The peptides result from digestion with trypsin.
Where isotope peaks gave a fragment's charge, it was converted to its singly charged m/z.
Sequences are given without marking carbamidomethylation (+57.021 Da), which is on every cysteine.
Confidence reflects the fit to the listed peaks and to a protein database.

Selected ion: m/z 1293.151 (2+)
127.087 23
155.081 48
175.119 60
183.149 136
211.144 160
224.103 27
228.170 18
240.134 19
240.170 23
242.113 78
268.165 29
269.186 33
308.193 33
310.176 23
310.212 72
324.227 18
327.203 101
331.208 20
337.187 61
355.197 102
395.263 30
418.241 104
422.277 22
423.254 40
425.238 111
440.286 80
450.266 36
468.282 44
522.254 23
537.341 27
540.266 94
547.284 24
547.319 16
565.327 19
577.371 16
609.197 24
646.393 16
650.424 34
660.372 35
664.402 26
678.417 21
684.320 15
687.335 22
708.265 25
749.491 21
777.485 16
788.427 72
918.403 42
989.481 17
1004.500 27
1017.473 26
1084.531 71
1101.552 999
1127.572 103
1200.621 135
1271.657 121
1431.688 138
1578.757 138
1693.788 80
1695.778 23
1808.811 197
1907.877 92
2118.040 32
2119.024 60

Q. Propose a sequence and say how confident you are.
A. LSGPLPLVDDFCAVPSEQLESGVR
Chance of being right: 0.99

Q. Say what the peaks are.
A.
- 127.087: internal GP-CO
- 155.081: internal GP
- 175.119: y1
- 183.149: internal PL-CO
- 211.144: internal PL
- 224.103: internal SGP-H2O
- 240.134: b3-H2O
- 242.113: internal SGP
- 268.165: internal GPL
- 310.212: internal PLV
- 324.227: internal LPL
- 327.203: a4
- 331.208: y3
- 337.187: b4-H2O
- 355.197: b4
- 418.241: y4
- 425.238: internal PLVD
- 440.286: a5
- 450.266: b5-H2O
- 468.282: b5
- 540.266: internal PLVDD
- 547.284: y5
- 547.319: b6-H2O
- 650.424: a7
- 660.372: y6
- 678.417: b7
- 684.320: internal PSEQLE
- 687.335: internal PLVDDF
- 749.491: a8
- 777.485: b8
- 788.427: y7
- 1004.500: y9
- 1084.531: y10-NH3
- 1101.552: y10
- 1200.621: y11
- 1271.657: y12
- 1431.688: y13
- 1578.757: y14
- 1693.788: y15
- 1808.811: y16
- 1907.877: y17

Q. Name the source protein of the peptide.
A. SFRICE_007764 (LOC118266356, A0A2H1WUY1, Spodoptera frugiperda), residues 225 to 248.